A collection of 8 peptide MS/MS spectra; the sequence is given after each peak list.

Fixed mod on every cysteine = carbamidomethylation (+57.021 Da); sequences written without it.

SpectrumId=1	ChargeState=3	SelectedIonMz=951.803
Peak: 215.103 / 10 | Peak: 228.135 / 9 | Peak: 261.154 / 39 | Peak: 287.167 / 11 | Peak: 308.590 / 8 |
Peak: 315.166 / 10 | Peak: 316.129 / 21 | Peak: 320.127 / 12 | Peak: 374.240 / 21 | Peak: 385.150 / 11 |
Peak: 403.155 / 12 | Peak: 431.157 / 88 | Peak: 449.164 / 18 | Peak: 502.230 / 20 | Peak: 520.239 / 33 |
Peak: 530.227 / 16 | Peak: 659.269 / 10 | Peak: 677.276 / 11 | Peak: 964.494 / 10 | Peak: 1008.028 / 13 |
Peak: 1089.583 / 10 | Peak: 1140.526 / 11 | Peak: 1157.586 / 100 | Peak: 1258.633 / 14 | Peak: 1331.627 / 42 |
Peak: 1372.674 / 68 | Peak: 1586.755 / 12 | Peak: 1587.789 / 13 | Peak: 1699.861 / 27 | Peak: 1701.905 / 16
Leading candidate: EGFDVEYSAGVLTLNTPEHGTYVINK, 90%
PTMs: none | Calculated mass: 2852.3869 Da | Residues the ladder does not order: E1-D4, V5-E6, Y7-L14, P17-V23, N25-K26
Marked peaks:
mz,ion
261.15,y2
374.24,y3
1157.59,y10
1258.63,y11
1372.67,y12
449.16,b4
677.28,b6
316.13,b3-H2O
431.16,b4-H2O
530.23,b5-H2O
659.27,b6-H2O
215.10,int DV
228.14,int LN
315.17,int SAGV

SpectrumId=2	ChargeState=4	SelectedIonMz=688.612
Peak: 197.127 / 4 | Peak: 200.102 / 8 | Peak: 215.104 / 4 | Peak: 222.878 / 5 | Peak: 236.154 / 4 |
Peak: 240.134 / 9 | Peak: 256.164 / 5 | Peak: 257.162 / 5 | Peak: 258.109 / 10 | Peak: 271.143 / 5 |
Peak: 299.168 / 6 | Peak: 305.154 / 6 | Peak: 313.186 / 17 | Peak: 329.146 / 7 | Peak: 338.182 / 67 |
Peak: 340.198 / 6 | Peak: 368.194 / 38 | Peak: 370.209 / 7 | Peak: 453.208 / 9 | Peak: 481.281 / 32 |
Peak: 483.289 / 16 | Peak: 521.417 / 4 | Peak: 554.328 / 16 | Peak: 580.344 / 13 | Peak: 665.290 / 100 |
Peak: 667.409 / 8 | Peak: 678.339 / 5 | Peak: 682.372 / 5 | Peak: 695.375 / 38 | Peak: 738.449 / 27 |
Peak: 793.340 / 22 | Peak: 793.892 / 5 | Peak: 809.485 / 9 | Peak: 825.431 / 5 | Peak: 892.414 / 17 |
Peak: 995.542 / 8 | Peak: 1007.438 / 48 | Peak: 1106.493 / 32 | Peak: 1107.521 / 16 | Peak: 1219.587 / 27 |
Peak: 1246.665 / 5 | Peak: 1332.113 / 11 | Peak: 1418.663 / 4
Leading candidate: AAVGALALAAADAVPAAQLVDVQPDDYR, 99%
PTMs: none | Calculated mass: 2750.4239 Da | Residues the ladder does not order: A1-G4, A11-D12, A13-V14, P15-Q18, P24-D25, Y27-R28
Marked peaks:
mz,ion
338.18,y2
453.21,y3
665.29,y5
793.34,y6
892.41,y7
1007.44,y8
1106.49,y9
1219.59,y10
793.89,y14 2+
299.17,b4
370.21,b5
483.29,b6
554.33,b7
667.41,b8
738.45,b9
809.49,b10
995.54,b12
197.13,int VP
200.10,int AQ
215.10,int VD
240.13,int PAA
256.16,int ALA
258.11,int AAD
313.19,int AQL
329.15,int AAAD
368.19,int PAAQ
580.34,int PAAQLV

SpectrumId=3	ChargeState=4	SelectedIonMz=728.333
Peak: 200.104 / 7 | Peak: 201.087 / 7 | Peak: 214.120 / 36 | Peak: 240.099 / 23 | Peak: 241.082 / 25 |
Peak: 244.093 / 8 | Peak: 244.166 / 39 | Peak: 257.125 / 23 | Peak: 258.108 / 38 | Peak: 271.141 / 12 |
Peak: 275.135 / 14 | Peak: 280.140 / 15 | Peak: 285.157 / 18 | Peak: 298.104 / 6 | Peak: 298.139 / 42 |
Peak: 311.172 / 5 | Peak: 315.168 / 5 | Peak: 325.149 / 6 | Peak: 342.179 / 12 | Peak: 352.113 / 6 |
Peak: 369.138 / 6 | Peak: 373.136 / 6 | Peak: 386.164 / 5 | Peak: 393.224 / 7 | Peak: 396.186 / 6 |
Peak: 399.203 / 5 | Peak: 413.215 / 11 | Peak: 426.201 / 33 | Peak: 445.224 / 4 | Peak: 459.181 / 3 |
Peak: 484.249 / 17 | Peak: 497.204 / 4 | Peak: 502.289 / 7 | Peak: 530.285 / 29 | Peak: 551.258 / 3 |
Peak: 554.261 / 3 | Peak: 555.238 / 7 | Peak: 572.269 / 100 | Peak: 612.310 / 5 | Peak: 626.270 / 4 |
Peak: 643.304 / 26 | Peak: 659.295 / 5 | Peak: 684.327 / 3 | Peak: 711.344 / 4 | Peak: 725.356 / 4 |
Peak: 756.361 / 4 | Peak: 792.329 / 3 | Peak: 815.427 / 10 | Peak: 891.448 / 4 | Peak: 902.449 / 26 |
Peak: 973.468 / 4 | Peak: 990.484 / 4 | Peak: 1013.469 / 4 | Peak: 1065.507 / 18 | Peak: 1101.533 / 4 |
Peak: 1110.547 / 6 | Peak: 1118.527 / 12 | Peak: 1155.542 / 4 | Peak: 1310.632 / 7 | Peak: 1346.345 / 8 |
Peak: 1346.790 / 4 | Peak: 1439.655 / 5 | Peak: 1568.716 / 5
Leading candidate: AAAAQAQAEAARAEEQQEGGEEAAPAEQQ, 90%
PTMs: none | Calculated mass: 2909.3023 Da | Species: Verticillium dahliae | Residues the ladder does not order: A8-E14, E15-A23, P25-E27
Marked peaks:
mz,ion
275.14,y2
572.27,y5
643.30,y6
214.12,b3
285.16,b4
413.22,b5
484.25,b6
612.31,b7
1310.63,b14
257.13,y2-H2O
258.11,y2-NH3
386.16,y3-H2O
554.26,y5-H2O
555.24,y5-NH3
626.27,y6-NH3
396.19,b5-NH3
711.34,b15-H2O 2+
244.09,int EGG
271.14,int AAQ
298.14,int PAE
311.17,int AAPA
342.18,int AAAQ
373.14,int EGGE
426.20,int PAEQ

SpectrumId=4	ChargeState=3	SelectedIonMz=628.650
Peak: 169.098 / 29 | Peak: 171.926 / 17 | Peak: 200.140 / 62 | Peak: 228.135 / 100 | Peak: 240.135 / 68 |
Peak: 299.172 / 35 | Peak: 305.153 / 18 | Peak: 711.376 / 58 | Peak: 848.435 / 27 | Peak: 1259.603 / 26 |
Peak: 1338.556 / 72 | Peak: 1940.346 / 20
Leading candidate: NLAPAASPDAQHPEAAAPR, 90%
PTMs: none | Calculated mass: 1882.9286 Da | Species: Verticillium dahliae | Residues the ladder does not order: N1-L2, P4-S7, P8-Q11, P13-R19
Marked peaks:
mz,ion
711.38,y7
848.44,y8
1259.60,y12
228.14,b2
299.17,b3
200.14,a2
169.10,int AP
240.14,int APA

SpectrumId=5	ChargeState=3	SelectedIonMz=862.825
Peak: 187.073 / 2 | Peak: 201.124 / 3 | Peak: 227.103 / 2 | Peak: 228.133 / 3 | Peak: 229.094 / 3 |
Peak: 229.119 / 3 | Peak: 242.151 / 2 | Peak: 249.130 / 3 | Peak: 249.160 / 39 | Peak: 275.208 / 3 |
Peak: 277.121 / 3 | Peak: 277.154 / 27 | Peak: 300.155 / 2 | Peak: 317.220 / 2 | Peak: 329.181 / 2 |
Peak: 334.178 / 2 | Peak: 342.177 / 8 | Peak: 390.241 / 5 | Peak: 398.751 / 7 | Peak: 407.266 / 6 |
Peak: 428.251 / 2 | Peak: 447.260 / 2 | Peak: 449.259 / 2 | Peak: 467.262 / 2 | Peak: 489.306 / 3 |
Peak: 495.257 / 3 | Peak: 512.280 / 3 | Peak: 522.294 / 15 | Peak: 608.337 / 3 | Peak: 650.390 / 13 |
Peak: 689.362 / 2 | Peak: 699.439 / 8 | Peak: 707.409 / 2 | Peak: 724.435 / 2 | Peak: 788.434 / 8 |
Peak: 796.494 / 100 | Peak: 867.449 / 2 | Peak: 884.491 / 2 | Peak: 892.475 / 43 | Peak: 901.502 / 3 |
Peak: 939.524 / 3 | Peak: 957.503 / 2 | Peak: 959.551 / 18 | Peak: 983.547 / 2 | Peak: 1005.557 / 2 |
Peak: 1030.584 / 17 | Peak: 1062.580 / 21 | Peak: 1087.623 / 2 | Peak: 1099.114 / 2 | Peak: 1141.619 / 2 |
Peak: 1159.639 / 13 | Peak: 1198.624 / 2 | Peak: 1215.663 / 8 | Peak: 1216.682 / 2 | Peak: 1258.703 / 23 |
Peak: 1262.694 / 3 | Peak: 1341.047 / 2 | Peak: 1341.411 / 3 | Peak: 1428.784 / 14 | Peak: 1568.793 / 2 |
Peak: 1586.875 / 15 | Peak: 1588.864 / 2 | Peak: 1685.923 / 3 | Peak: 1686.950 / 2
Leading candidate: YLLGLNNLVSAGIVEAYPPLVDKK, 99%
PTMs: none | Calculated mass: 2585.4469 Da | Species: Verticillium dahliae | Residues the ladder does not order: Y1-L2, L5-N7, P19-L20, V21-D22
Marked peaks:
mz,ion
275.21,y2
489.31,y4
699.44,y6
796.49,y7
398.75,y7 2+
959.55,y8
1030.58,y9
1159.64,y10
1258.70,y11
1428.78,y13
1586.88,y15
1685.92,y16
1099.11,y21 2+
277.15,b2
390.24,b3
447.26,b4
788.43,b7
901.50,b8
1087.62,b10
1215.66,b12
1005.56,y19-NH3 2+
884.49,b8-NH3
983.55,b9-NH3
1141.62,b11-NH3
1198.62,b12-NH3
249.16,a2
201.12,int VE-CO
228.13,int LN
229.09,int NN
229.12,int VE
242.15,int AGI
300.16,int VEA
329.18,int SAGI
342.18,int LNN
407.27,int PPLV
522.29,int PPLVD
650.39,int PPLVDK

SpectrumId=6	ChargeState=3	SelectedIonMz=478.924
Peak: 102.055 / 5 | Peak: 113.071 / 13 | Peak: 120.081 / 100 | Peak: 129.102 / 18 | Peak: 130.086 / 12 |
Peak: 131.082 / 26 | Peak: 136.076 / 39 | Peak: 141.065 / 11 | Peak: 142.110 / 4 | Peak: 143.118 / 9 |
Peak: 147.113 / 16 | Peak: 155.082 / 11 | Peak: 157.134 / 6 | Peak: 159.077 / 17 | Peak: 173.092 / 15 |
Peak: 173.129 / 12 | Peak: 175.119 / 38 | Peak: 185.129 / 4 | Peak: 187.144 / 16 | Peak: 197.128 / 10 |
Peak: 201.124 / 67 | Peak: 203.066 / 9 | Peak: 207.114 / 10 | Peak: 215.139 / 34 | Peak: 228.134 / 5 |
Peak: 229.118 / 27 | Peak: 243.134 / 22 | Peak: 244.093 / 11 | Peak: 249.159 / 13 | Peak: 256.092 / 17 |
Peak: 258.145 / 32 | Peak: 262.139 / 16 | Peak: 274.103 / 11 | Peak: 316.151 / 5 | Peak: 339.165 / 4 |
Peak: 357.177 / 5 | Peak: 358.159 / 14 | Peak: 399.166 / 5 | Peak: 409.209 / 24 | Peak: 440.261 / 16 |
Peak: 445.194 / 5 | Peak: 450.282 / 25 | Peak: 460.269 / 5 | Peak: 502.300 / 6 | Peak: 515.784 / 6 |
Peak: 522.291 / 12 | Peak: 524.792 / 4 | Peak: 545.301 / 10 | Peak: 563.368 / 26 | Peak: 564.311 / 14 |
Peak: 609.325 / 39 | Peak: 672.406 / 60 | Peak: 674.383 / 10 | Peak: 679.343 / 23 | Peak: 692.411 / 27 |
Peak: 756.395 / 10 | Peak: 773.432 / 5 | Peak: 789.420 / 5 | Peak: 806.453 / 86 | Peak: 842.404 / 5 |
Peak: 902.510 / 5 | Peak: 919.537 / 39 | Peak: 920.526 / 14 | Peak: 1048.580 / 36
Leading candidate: ASDLEINELFKR, 99%
PTMs: none | Calculated mass: 1433.7514 Da | Species: Verticillium dahliae | Residues the ladder does not order: A1-S2, F10-K11
Marked peaks:
mz,ion
175.12,y1
450.28,y3
563.37,y4
692.41,y5
806.45,y6
919.54,y7
460.27,y7 2+
1048.58,y8
524.79,y8 2+
159.08,b2
274.10,b3
789.42,y6-NH3
902.51,y7-NH3
515.78,y8-H2O 2+
141.07,b2-H2O
256.09,b3-H2O
131.08,a2
201.12,int DL-CO
203.07,int SD
215.14,int LE-CO
228.13,int IN
229.12,int DL
243.13,int LE
244.09,int NE
316.15,int SDL
339.17,int EIN-H2O
357.18,int EIN
358.16,int DLE
445.19,int SDLE
102.06,Imm-E
120.08,Imm-F

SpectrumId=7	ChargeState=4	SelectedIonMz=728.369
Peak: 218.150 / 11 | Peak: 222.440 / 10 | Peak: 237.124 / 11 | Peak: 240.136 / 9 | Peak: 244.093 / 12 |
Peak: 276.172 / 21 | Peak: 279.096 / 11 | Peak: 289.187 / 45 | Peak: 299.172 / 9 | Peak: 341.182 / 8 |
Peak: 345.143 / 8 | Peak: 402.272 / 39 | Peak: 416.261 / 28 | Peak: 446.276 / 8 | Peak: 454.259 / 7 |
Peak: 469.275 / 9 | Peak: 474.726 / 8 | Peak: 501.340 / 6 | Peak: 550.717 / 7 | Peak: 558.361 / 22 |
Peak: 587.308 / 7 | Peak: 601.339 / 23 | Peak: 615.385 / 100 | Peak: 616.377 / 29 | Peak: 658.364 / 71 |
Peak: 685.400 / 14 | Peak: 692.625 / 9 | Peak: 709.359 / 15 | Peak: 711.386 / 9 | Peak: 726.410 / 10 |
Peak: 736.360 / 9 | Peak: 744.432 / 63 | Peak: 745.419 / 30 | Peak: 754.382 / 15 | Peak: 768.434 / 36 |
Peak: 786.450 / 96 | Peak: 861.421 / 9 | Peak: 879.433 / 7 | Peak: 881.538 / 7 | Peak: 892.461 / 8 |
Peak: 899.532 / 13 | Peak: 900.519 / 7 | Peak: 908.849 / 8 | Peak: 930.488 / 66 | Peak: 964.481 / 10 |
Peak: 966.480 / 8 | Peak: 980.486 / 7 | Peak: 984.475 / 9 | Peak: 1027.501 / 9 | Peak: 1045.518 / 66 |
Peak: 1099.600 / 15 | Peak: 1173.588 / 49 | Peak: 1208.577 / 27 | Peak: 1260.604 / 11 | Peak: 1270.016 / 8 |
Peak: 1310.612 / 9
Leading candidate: VSHSQGLSTSPLATFHSPPSSFGGQGLAR, 90%
PTMs: none | Calculated mass: 2909.4420 Da | Species: Verticillium dahliae | Residues the ladder does not order: V1-L7, S8-S10, P11-S17, S21-F22, G24-Q25, G26-R29
Marked peaks:
mz,ion
416.26,y4
601.34,y6
658.36,y7
892.46,y9
1173.59,y12
587.31,y12 2+
709.36,b7
984.48,b10
966.48,b19 2+
879.43,b9-H2O
Likely also present: VAFKPAATIGQDQTTATYDGEEGGVLAAK [z=4] - y2 218.15, y3 289.19, y4 402.27, b4 446.28, y5 501.34, y6 558.36, b7 685.40, b8 786.45, b9 899.53, y10 930.49, y11 1045.52, y12 1208.58

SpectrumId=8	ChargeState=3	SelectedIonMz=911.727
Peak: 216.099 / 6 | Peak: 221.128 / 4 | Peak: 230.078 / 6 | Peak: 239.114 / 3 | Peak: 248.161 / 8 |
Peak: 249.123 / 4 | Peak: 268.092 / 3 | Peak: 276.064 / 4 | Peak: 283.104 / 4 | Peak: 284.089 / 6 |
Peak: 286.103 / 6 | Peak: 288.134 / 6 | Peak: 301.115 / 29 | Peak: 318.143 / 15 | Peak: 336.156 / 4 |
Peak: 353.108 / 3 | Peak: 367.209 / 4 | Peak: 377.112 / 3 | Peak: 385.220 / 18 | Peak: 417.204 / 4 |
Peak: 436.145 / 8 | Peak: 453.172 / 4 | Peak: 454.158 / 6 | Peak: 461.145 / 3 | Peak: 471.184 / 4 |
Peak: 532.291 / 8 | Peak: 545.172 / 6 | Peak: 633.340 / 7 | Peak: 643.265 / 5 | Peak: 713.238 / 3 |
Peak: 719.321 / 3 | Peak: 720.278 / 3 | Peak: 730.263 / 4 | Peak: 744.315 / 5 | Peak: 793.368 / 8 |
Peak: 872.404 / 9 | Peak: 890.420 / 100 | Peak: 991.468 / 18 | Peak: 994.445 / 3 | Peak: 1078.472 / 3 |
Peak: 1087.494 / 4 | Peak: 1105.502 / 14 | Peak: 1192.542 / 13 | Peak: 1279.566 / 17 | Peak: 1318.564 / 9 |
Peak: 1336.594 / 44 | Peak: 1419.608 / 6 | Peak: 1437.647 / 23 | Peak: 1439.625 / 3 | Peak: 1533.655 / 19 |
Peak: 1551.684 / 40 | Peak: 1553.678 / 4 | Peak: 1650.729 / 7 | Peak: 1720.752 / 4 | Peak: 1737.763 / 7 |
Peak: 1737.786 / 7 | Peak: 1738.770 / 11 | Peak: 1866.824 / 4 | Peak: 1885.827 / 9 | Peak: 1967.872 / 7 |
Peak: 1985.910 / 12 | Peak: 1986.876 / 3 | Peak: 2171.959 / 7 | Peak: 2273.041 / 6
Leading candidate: ANDCTWTFSVNTGSSNTPCTFHTK, 99%
PTMs: only the fixed ones | Calculated mass: 2732.1595 Da | Species: Verticillium dahliae | Residues the ladder does not order: A1-D3, T7-F8, S9-V10, T23-K24
Marked peaks:
mz,ion
248.16,y2
385.22,y3
532.29,y4
633.34,y5
793.37,y6
890.42,y7
991.47,y8
1105.50,y9
1192.54,y10
1279.57,y11
1336.59,y12
1437.65,y13
719.32,y13 2+
1551.68,y14
1737.79,y16
1985.91,y18
2171.96,y19
2273.04,y20
301.12,b3
461.15,b4
367.21,y3-H2O
872.40,y7-H2O
1087.49,y9-H2O
1720.75,y16-NH3
1866.82,y17-H2O
1967.87,y18-H2O
283.10,b3-H2O
284.09,b3-NH3
545.17,b5-NH3
730.26,b6-H2O
216.10,int NT
221.13,int TF-CO
230.08,int ND
239.11,int HT
249.12,int TF
276.06,int DC
288.13,int TW
318.14,int TFS-H2O
336.16,int TFS
377.11,int DCT
643.27,int PCTFH
744.32,int PCTFHT

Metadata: organism=Verticillium dahliae JR2. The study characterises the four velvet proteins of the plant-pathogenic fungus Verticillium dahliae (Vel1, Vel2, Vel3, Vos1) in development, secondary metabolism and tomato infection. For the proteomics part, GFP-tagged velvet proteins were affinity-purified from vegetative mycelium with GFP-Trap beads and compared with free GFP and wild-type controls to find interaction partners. Protease: trypsin. The experiment used Q Exactive HF as its mass spectrometer. The peak lists were processed by MaxQuant, which moves fragments of known charge to their 1+ m/z.